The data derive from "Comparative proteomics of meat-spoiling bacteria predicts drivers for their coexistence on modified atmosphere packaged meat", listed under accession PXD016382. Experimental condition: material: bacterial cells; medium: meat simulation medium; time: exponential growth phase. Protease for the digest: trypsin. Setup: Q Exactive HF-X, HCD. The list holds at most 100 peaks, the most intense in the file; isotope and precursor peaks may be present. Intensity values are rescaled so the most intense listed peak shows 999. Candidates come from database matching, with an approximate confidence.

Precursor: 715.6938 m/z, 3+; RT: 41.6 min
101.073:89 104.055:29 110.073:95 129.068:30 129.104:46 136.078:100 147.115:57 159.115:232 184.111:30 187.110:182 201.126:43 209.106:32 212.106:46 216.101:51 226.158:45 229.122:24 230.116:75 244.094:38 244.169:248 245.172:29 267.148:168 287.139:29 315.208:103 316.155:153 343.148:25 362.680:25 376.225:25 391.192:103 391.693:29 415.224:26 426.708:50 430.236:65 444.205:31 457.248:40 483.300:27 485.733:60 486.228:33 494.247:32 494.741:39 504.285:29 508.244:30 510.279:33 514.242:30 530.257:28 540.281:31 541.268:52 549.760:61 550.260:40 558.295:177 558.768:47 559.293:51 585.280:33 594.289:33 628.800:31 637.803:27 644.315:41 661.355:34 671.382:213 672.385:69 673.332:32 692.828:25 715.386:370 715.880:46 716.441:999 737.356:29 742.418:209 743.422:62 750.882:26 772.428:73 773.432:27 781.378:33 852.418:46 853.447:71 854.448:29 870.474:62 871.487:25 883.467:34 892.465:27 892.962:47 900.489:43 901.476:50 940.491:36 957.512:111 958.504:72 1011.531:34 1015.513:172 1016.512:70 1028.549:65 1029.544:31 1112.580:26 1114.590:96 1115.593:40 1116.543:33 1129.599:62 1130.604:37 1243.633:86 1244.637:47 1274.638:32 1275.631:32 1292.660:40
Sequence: no peptide assigned
Precursor neutral mass: 2144.060 Da